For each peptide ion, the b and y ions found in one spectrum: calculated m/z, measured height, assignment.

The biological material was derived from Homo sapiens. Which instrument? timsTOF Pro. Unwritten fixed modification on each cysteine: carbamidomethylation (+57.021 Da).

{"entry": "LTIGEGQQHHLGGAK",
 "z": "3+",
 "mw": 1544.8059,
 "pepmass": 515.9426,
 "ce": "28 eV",
 "peakList": {"215.139": [8, "b2"],"218.150": [11, "y2"],"275.171": [10, "y3"],"332.193": [16, "y4"],"385.245": [8, "b4"],"445.277": [14, "y5"],"488.260": [10, "y9++"],"516.770": [17, "y10++"],"581.292": [11, "y11++"],"582.336": [32, "y6"],"609.802": [100, "y12++"],"664.839": [7, "b13++"],"666.344": [25, "y13++"],"700.357": [10, "b14++"],"716.868": [36, "y14++"],"719.395": [30, "y7"],"847.453": [18, "y8"],"975.512": [12, "y9"],"1032.533": [7, "y10"],"1101.544": [5, "b10"],"1161.576": [5, "y11"],"1218.597": [8, "y12"]}}

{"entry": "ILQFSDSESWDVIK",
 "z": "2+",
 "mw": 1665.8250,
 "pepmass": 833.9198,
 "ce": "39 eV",
 "peakList": {"355.234": [84, "b3"],"474.292": [74, "y4"],"589.334": [80, "b5"],"660.372": [52, "y5"],"704.361": [100, "b6"],"747.404": [54, "y6"],"963.478": [70, "y8"],"1078.505": [65, "y9"],"1165.537": [47, "y10"],"1312.606": [7, "y11"],"1440.664": [59, "y12"]}}

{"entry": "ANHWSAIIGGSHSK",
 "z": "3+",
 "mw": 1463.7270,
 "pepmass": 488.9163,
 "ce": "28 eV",
 "peakList": {"323.146": [70, "b3"],"371.204": [41, "y3"],"458.236": [54, "y4"],"509.226": [38, "b4"],"515.257": [25, "y5"],"572.279": [39, "y6"],"596.258": [93, "b5"],"667.295": [80, "b6"],"685.363": [47, "y7"],"780.379": [100, "b7"],"798.447": [29, "y8"]}}

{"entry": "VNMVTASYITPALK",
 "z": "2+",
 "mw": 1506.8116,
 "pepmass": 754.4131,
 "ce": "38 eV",
 "peakList": {"214.119": [32, "b2"],"260.197": [38, "y2"],"345.159": [100, "b3"],"428.287": [57, "y4"],"444.228": [72, "b4"],"529.334": [47, "y5"],"703.344": [59, "b7"],"805.482": [42, "y7"],"866.408": [31, "b8"],"892.514": [32, "y8"],"963.551": [46, "y9"],"1064.599": [57, "y10"],"1163.667": [40, "y11"]}}

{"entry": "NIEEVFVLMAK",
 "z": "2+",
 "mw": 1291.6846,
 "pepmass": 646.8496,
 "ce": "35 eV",
 "peakList": {"349.190": [46, "y3"],"357.177": [100, "b3"],"561.343": [70, "y5"],"708.411": [67, "y6"],"732.356": [17, "b6"],"807.480": [41, "y7"],"936.522": [39, "y8"],"1065.565": [38, "y9"]}}

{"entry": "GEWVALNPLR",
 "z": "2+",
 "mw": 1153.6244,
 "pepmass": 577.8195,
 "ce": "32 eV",
 "peakList": {"373.151": [75, "b3"],"385.256": [53, "y3"],"499.299": [79, "y4"],"612.383": [47, "y5"],"656.340": [90, "b6"],"683.420": [100, "y6"],"782.488": [55, "y7"],"968.568": [29, "y8"]}}

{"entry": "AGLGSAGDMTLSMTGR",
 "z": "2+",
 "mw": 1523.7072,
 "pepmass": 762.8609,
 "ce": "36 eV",
 "peakList": {"333.188": [100, "y3"],"551.261": [56, "y5"],"760.329": [64, "b9"],"765.392": [62, "y7"],"861.377": [43, "b10"],"896.433": [29, "y8"],"1068.481": [64, "y10"],"1139.518": [69, "y11"],"1192.534": [34, "b13"],"1283.572": [48, "y13"]}}

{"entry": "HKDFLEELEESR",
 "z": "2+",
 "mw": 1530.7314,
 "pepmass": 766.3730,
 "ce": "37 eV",
 "peakList": {"262.151": [61, "y2"],"266.161": [78, "b2"],"391.194": [47, "y3"],"520.236": [59, "y4"],"528.257": [52, "b4"],"633.320": [50, "y5"],"641.341": [55, "b5"],"762.363": [25, "y6"],"891.405": [40, "y7"],"899.426": [36, "b7"],"1151.558": [23, "y9"],"1266.585": [100, "y10"],"1394.680": [26, "y11"]}}

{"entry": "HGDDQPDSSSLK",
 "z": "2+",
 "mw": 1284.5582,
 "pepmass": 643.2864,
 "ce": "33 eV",
 "peakList": {"260.197": [80, "y2"],"310.115": [58, "b3"],"733.373": [59, "y7"],"852.312": [74, "b8"],"976.458": [63, "y9"],"1026.376": [52, "b10"],"1091.485": [57, "y10"],"1139.460": [100, "b11"]}}

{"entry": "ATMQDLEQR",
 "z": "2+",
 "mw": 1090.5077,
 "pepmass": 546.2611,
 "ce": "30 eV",
 "peakList": {"303.178": [24, "y2"],"432.220": [31, "y3"],"545.304": [37, "y4"],"660.331": [73, "y5"],"788.390": [53, "y6"],"789.345": [24, "b7"],"919.430": [100, "y7"]}}

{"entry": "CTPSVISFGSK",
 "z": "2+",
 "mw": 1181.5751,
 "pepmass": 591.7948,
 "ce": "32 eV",
 "peakList": {"291.166": [63, "y3"],"438.235": [48, "y4"],"525.267": [53, "y5"],"638.351": [86, "y6"],"737.419": [100, "y7"],"824.451": [72, "y8"],"921.504": [76, "y9"]}}

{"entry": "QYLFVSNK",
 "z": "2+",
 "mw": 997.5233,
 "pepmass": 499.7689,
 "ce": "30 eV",
 "peakList": {"348.188": [96, "y3"],"447.256": [100, "y4"],"594.325": [81, "y5"],"707.409": [51, "y6"],"738.382": [23, "b6"]}}

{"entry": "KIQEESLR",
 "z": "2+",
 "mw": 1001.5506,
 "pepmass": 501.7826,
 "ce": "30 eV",
 "peakList": {"288.203": [10, "y2"],"370.245": [21, "b3"],"375.235": [14, "y3"],"504.278": [19, "y4"],"628.330": [15, "b5"],"633.320": [42, "y5"],"761.379": [100, "y6"],"874.463": [36, "y7"]}}

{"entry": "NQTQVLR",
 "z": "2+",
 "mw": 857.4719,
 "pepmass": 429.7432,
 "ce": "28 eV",
 "peakList": {"288.203": [61, "y2"],"387.271": [63, "y3"],"472.215": [29, "b4"],"515.330": [60, "y4"],"616.378": [100, "y5"],"684.367": [34, "b6"],"744.436": [26, "y6"]}}